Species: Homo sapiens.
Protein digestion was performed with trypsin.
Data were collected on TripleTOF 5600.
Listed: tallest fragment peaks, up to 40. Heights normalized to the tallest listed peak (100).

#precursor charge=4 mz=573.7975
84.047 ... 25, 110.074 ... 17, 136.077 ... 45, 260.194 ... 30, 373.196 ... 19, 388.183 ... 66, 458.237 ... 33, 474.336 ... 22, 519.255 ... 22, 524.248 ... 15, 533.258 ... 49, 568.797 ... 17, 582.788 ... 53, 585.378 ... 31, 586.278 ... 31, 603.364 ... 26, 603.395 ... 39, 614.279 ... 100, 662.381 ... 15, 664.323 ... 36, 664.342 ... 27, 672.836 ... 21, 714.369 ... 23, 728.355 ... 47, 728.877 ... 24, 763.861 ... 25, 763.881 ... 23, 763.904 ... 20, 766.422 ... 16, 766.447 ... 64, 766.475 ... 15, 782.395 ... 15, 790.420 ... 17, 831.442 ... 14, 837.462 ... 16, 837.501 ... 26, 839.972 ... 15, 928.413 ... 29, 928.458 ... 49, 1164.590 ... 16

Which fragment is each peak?
260.19 y2
474.34 y4
766.45 y6
790.42 y13++
388.18 b3
614.28 b5
928.46 b8
533.26 b9++
1164.59 b10
582.79 b10++
664.32 b11++
728.36 b12++
763.86 b13++
585.38 y5-H2O
831.44 y14-NH3++
524.25 b9-H2O++
84.05 immonium E-H2O
110.07 immonium H
136.08 immonium Y

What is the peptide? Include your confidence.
{"C[+57.0215]RAPEVSQHVYQAYETILK": "almost certain, 99%"}